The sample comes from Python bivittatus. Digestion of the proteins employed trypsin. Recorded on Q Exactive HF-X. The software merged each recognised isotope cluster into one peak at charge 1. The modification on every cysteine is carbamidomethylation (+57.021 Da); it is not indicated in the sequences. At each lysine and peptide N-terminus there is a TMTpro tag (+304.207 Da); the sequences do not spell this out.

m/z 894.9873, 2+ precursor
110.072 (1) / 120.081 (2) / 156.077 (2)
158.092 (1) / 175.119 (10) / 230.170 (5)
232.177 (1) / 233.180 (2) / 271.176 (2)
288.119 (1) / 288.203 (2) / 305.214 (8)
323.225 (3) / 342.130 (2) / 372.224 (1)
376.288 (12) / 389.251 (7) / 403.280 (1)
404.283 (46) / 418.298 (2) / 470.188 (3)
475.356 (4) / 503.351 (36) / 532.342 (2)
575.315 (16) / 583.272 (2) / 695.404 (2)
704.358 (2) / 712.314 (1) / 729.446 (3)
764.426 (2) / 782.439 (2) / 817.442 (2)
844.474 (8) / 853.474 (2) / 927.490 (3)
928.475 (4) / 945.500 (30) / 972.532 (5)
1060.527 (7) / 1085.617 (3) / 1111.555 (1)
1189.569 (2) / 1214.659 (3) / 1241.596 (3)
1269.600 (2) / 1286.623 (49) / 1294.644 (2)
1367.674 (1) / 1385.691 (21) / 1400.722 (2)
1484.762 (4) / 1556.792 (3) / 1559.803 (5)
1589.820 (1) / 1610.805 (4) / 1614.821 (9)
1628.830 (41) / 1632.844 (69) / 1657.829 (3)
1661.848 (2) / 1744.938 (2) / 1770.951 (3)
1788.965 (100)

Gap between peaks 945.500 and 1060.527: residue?
The observed gap, 115.027, agrees with the residue mass of aspartate (D), 115.027.

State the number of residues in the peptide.
Number of residues: 13.

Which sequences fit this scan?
{"VVPEDQLEGETLR": 0.99}

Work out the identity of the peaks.
175.119 y1+; 288.203 y2+; 389.251 y3+; 575.315 y5+; 704.358 y6+; 817.442 y7+; 945.500 y8+; 1060.527 y9+; 1189.569 y10+; 1286.623 y11+; 1385.691 y12+; 404.283 b1+; 503.351 b2+; 729.446 b4+; 844.474 b5+; 972.532 b6+; 1085.617 b7+; 1214.659 b8+; 1400.722 b10+; 158.092 y1-NH3+; 271.176 y2-NH3+; 372.224 y3-NH3+; 927.490 y8-H2O+; 928.475 y8-NH3+; 1269.600 y11-NH3+; 1367.674 y12-H2O+; 376.288 a1+; 475.356 a2+; 1788.965 p+; 288.119 int(GET); 342.130 int(PED); 470.188 int(PEDQ); 583.272 int(PEDQL); 712.314 int(PEDQLE); 305.214 cleaved tag